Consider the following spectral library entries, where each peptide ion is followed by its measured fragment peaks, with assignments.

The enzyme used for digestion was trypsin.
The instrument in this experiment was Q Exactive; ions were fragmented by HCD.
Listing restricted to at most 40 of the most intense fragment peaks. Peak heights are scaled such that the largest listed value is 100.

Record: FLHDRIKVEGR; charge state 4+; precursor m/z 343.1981
120.081 [100] "imm F"
129.102 [35]
130.087 [5]
136.076 [7]
147.113 [5]
158.093 [6] "y1-17"
166.061 [5]
174.992 [4]
175.119 [12] "y1"
201.123 [3]
219.117 [3]
226.119 [6]
232.140 [22] "y2"
233.165 [8] "a2"
234.123 [4]
251.151 [5] "internal LH"
253.093 [5] "internal HD"
255.108 [3]
257.140 [5]
275.207 [7]
285.134 [15]
285.658 [5]
325.213 [4]
325.255 [5]
325.691 [5]
361.025 [6]
361.183 [11] "y3"
370.543 [7] "y9(3+)"
396.166 [29]
414.177 [11]
429.269 [6] "y7(2+)"
447.258 [3]
460.251 [11] "y4"
478.274 [4] "y8-17(2+)"
486.782 [10] "y8(2+)"
504.275 [9]
513.315 [5] "internal DRIK"
555.309 [6] "y9(2+)"
588.342 [4] "y5"
701.427 [4] "y6"
Match probability: 0.99

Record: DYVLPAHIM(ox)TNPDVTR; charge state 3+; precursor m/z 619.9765
120.081 [18]
127.038 [9]
129.102 [39]
130.086 [4]
136.075 [37] "imm Y"
141.102 [4] "internal PA-28"
146.060 [4]
147.113 [4]
169.096 [4] "internal PA"
175.119 [15] "y1"
185.164 [8]
191.081 [4]
195.113 [13]
199.107 [4]
206.081 [4]
209.104 [7] "internal AH"
213.086 [4] "internal PD"
223.155 [10] "internal HI-28"
251.073 [4]
251.102 [100] "a2"
251.149 [9] "internal HI"
279.098 [34] "b2"
306.155 [18] "internal PAH"
375.234 [12] "y3"
378.165 [8] "b3"
391.245 [7]
407.249 [7]
419.239 [8] "internal LPAH"
587.312 [4] "y5"
601.369 [12]
602.380 [12]
602.875 [13]
610.875 [16]
611.883 [19]
684.339 [10] "y12(2+)"
701.352 [3] "y6"
802.400 [8] "y7"
885.436 [20] "y8-64"
949.435 [4] "y8"
998.518 [13] "y9-64"
Match probability: 0.99

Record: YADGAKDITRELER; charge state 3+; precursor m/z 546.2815
120.081 [5]
129.102 [41]
130.087 [3]
136.076 [100] "imm Y"
141.066 [3]
143.118 [3]
147.113 [4]
158.092 [4] "y1-17"
159.076 [3] "internal AD-28"
173.128 [3]
175.119 [27] "y1"
187.071 [3] "internal AD"
187.143 [3] "internal IT-28"
200.139 [3] "internal AK"
201.123 [5]
207.113 [37] "a2"
215.139 [3] "internal IT"
216.876 [2]
226.119 [3]
235.107 [9] "b2"
240.134 [3]
244.093 [5] "internal ADG"
372.186 [3] "internal DGAK"
417.245 [5] "y3"
429.904 [4] "y11(3+)"
458.764 [18] "y7(2+)"
468.247 [3] "y12(3+)"
516.276 [9] "y8(2+)"
580.325 [8] "y9(2+)"
615.844 [4] "y10(2+)"
635.838 [4] "y11-17(2+)"
644.354 [32] "y11(2+)"
693.357 [5] "y12-17(2+)"
701.867 [22] "y12(2+)"
737.386 [13] "y13(2+)"
742.409 [3]
743.402 [3]
786.413 [4] "y6-17"
899.494 [3] "y7-17"
1014.521 [5] "y8-17"
Match probability: 0.99

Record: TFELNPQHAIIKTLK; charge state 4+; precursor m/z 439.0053
120.081 [71] "imm F"
129.066 [5]
129.102 [52] "y1-18"
130.086 [15] "y1-17"
136.076 [6]
147.113 [19] "y1"
158.096 [7]
175.119 [5]
176.107 [9]
177.101 [7]
186.091 [6]
187.144 [7] "internal TL-28"
197.128 [27] "internal TL-18"
203.118 [5]
209.104 [11] "internal HA"
215.139 [29] "internal TL"
221.128 [100] "a2"
225.123 [8]
226.118 [19] "internal PQ"
242.186 [7] "y2-18"
249.097 [5]
249.123 [33] "b2"
260.197 [10] "y2"
277.117 [11] "internal FE"
322.187 [7] "internal HAI"
339.167 [6]
343.235 [6] "y3-18"
361.244 [14] "y3"
363.176 [6] "internal PQH"
365.156 [7]
378.166 [8] "b3"
434.213 [7] "internal PQHA"
462.305 [7] "y8(2+)"
489.340 [9] "y4"
547.297 [6] "internal PQHAI"
574.859 [6] "y10(2+)"
602.424 [8] "y5"
715.508 [7] "y6"
786.544 [11] "y7"
923.600 [11] "y8"
Match probability: 0.99

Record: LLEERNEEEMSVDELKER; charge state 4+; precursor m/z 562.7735
120.081 [19]
129.102 [100]
130.086 [10]
136.075 [39]
143.118 [13]
147.113 [14]
159.112 [16] "internal SV-28"
173.092 [13]
175.119 [47] "y1"
186.088 [10]
187.107 [17] "internal SV"
193.098 [9]
197.128 [11]
199.180 [71] "a2"
201.123 [16]
215.138 [17] "internal LE-28"
218.774 [14]
227.176 [15] "b2"
241.082 [11]
243.135 [11] "internal LE"
304.162 [13] "y2"
328.690 [10] "y5-18(2+)"
432.256 [24] "y3"
491.811 [39]
500.816 [15]
545.343 [26] "y4"
546.339 [12]
553.342 [12]
553.848 [14]
554.348 [16]
658.274 [16]
674.382 [36] "y5"
771.368 [9]
787.320 [22]
789.412 [66] "y6"
888.493 [22]
900.398 [12] "b15-17(2+)"
916.359 [28]
975.508 [32] "y8"
1029.434 [12]
Match probability: 0.99